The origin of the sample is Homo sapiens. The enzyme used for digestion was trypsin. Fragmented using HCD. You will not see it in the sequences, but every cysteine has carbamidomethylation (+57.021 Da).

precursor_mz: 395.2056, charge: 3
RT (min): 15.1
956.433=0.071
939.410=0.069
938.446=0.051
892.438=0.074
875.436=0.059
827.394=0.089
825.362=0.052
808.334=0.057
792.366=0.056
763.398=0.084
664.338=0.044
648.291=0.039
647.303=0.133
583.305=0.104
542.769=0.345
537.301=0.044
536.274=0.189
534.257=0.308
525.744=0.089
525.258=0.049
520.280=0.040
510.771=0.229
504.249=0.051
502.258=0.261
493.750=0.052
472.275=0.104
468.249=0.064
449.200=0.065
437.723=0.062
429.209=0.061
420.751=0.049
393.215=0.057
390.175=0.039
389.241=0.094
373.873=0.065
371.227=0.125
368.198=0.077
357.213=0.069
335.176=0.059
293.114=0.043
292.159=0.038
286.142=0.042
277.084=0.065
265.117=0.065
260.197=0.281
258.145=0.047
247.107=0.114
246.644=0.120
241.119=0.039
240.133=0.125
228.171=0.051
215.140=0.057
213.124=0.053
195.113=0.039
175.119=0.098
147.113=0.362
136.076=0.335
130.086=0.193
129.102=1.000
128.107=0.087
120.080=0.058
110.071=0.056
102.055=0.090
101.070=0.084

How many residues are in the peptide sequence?
It has 9 residues.

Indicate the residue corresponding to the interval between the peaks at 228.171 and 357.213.
Measured gap 129.042 versus residue mass 129.043: a match to glutamate (E).

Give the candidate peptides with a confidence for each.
{"VKEYQM(+15.99)ELK": "confident"}

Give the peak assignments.
129.102 y(1)-H2O | 147.113 y(1) | 542.769 y(8) 2+ | 136.076 imm. Y | 534.257 y(8)-NH3 2+ | 260.197 y(2) | 502.258 b(4)-H2O | 510.771 y(8)-CH4SO 2+ | 130.086 y(1)-NH3 | 536.274 y(4) | 647.303 y(5)-NH3 | 240.133 internal KE-H2O | 371.227 y(3)-H2O | 472.275 y(4)-CH4SO | 389.241 y(3) | 102.055 imm. E | 827.394 y(6) | 101.070 imm. Q | 763.398 y(6)-CH4SO | 892.438 y(7)-CH4SO | 956.433 y(7) | 357.213 b(3) | 939.410 y(7)-NH3 | 265.117 internal EY-CO | 277.084 internal M(+15.99)E | 373.873 p-CH4SO 3+ | 228.171 b(2) | 938.446 y(7)-H2O | 258.145 internal KE | 664.338 y(5) | 293.114 internal EY | 520.280 b(4)

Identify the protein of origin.
DNA repair protein RAD50 (RAD50, Q92878), residues 203 to 211.

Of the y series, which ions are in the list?
y1, y2, y3, y4, y5, y6, y7 and y8.

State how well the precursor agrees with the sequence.
A theoretical m/z of 395.2058 puts the error at -0.4 ppm.

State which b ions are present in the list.
b2, b3 and b4.